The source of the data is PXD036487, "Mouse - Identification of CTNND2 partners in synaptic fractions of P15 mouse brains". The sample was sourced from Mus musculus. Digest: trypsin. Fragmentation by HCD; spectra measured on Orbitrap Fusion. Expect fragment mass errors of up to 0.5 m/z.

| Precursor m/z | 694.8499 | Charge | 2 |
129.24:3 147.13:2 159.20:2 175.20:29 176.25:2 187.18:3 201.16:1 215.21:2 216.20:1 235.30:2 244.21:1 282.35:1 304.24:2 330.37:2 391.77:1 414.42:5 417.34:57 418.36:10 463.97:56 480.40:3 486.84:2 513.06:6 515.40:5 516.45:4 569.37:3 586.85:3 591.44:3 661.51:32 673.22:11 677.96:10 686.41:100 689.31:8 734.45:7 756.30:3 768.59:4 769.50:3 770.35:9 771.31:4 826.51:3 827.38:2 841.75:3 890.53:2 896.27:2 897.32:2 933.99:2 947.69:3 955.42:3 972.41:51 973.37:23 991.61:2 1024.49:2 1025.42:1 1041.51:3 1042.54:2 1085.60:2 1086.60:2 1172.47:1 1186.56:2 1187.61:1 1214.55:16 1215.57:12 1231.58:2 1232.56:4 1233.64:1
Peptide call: FSIDRHTDLER
Probability: 0.99
Calculated monoisotopic mass: 1387.6844 Da
Precursor mass error: +0.6 ppm
Explained intensity: 52%
Bonds covered: 7 of 10
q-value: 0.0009
Protein match: Cadherin-8 (Cdh8, P97291)
Position in protein: 427-437
Organism: Mus musculus
Measured neutral mass: 1387.685 Da
Order not shown by the fragments: F1-I3, T7-D8
Ions assigned:
129.24:3 [n/a] 147.13:2 [n/a] 159.20:2 [n/a] 175.20:29 [y1] 176.25:2 [n/a] 187.18:3 [n/a] 201.16:1 [n/a] 215.21:2 [n/a] 216.20:1 [n/a] 235.30:2 [n/a] 244.21:1 [n/a] 282.35:1 [n/a] 304.24:2 [y2] 330.37:2 [n/a] 391.77:1 [n/a] 414.42:5 [n/a] 417.34:57 [y3] 418.36:10 [y3 M+1] 463.97:56 [y7++] 480.40:3 [n/a] 486.84:2 [n/a] 513.06:6 [n/a] 515.40:5 [n/a] 516.45:4 [n/a] 569.37:3 [n/a] 586.85:3 [n/a] 591.44:3 [n/a] 661.51:32 [n/a] 673.22:11 [n/a] 677.96:10 [n/a] 686.41:100 [n/a] 689.31:8 [n/a] 734.45:7 [n/a] 756.30:3 [b6] 768.59:4 [n/a] 769.50:3 [n/a] 770.35:9 [y6] 771.31:4 [y6 M+1] 826.51:3 [n/a] 827.38:2 [n/a] 841.75:3 [n/a] 890.53:2 [n/a] 896.27:2 [n/a] 897.32:2 [n/a] 933.99:2 [n/a] 947.69:3 [n/a] 955.42:3 [b8-NH3] 972.41:51 [b8] 973.37:23 [b8 M+1] 991.61:2 [n/a] 1024.49:2 [y8-NH3] 1025.42:1 [y8-NH3 M+1] 1041.51:3 [y8] 1042.54:2 [y8 M+1] 1085.60:2 [b9] 1086.60:2 [b9 M+1] 1172.47:1 [n/a] 1186.56:2 [a10] 1187.61:1 [n/a] 1214.55:16 [b10] 1215.57:12 [b10 M+1] 1231.58:2 [n/a] 1232.56:4 [n/a] 1233.64:1 [n/a]